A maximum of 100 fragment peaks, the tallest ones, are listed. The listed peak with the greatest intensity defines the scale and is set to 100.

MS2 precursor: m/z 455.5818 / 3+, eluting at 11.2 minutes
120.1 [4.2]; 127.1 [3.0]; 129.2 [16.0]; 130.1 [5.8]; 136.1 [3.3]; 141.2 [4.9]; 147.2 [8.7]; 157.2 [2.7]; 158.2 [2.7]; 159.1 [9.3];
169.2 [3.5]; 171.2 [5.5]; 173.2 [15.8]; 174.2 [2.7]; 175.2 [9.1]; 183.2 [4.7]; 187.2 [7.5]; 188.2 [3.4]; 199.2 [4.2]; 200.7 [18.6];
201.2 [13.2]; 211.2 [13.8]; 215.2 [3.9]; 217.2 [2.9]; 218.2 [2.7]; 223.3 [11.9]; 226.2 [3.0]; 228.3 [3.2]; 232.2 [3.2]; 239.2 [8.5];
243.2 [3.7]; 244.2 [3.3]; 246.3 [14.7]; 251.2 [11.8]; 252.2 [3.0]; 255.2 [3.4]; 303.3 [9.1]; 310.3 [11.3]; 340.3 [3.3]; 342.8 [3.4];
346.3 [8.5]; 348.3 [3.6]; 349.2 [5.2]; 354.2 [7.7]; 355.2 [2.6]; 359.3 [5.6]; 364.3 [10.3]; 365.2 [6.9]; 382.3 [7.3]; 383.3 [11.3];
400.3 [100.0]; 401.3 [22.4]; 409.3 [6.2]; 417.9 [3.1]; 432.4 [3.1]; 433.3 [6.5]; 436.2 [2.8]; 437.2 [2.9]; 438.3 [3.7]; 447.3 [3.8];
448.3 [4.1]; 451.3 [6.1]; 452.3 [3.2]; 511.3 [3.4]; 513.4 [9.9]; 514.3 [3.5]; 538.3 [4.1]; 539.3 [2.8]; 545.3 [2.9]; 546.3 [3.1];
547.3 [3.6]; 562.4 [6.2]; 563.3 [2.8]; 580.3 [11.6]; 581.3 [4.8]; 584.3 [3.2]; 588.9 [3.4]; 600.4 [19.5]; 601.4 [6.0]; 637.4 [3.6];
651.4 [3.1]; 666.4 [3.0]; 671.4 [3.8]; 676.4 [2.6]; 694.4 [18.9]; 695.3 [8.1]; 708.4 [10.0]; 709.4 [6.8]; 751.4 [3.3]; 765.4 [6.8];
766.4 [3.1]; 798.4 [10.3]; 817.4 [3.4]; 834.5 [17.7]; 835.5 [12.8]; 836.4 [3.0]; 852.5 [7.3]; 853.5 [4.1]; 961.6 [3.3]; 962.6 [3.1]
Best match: HIISENASIPAGR - confident, 99%
Formula: C58H97N19O19
Calculated mass: 1363.7208 Da
Intensity explained: 51%
Cleavages seen: 11 of 12
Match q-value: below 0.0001
Protein's organism: Nitrosopumilus maritimus
Observed mass: 1363.724 Da
Order not shown by the fragments: H1-I2
Ions assigned: {"158.2": "y1-17", "175.2": "y1", "200.7": "y4(2+)", "223.3": "a2", "232.2": "y2", "251.2": "b2", "303.3": "y3", "346.3": "b3-18", "364.3": "b3", "382.3": "y4-18", "383.3": "b7(2+) or y4-17", "400.3": "y4", "401.3": "y4 M+1", "433.3": "b4-18", "451.3": "b4", "513.4": "y5", "514.3": "y5 M+1", "562.4": "b5-18", "563.3": "b5-18 M+1", "580.3": "b5", "581.3": "b5 M+1", "600.4": "y6", "601.4": "y6 M+1", "671.4": "y7", "694.4": "b6", "695.3": "b6 M+1", "765.4": "b7", "766.4": "b7 M+1", "834.5": "b8-18", "852.5": "b8", "853.5": "b8 M+1"}

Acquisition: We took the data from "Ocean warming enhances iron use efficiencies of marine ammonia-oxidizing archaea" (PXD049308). Organism: Nitrosopumilus maritimus SCM1. Conditions of this sample: strain: SCM1; material: whole cells; medium: trace metal clean medium with 1 mM ammonia. The sample was digested using trypsin. The spectra were recorded on Orbitrap Fusion. Fragment masses are of low resolution, good to about 0.5 m/z.